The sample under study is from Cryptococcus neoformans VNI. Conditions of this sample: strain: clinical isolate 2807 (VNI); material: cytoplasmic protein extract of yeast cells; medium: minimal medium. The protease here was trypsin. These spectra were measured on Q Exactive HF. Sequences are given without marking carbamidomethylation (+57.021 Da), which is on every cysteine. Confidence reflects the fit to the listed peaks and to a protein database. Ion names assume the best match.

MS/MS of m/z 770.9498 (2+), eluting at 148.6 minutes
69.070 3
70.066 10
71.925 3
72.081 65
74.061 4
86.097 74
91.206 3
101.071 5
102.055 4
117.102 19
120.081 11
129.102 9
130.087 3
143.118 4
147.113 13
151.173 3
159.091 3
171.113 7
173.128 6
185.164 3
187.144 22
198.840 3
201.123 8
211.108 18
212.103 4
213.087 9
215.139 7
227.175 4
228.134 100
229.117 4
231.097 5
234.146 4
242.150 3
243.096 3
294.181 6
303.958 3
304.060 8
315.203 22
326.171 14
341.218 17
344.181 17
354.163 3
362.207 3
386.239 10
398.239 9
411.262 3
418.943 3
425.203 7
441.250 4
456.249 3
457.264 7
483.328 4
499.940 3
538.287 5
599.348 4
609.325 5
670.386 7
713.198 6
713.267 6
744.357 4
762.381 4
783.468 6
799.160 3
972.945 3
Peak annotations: 147.113: y1 +K, 315.203: y3 +PA, 386.239: y4 +A, 599.348: y6 +NV, 670.386: y7 +A, 783.468: y8 +L, 231.097: b2 +ET, 344.181: b3 +I, 457.264: b4 +I, 129.102: y1-H2O, 130.087: y1-NH3, 201.123: y2-NH3, 213.087: b2-H2O, 326.171: b3-H2O, 102.055: a1, 143.118: internal VA-CO, 171.113: internal VA, 187.144: internal TI-CO, 215.139: internal TI, 227.175: internal II, 70.066: P immonium, 72.081: V immonium, 74.061: T immonium, 86.097: L/I immonium
What it could be:
#1 ETIISTLLANVAPAK (secure, 99%)
Modifications: none
Monoisotopic mass: 1539.8872 Da
Precursor mass error: -1.4 ppm
Explained intensity: 52%
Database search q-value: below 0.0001
Protein: ATP-citrate synthase (CNAG_04640, J9W0K1)
Position in protein: 179-193
Taxon: Cryptococcus neoformans
Probable co-eluting peptide: VQIGLDVASSEFFK [z=2] - 228.134: b2, 294.181: y2, 341.218: b3, 398.239: b4, 441.250: y3, 744.357: y6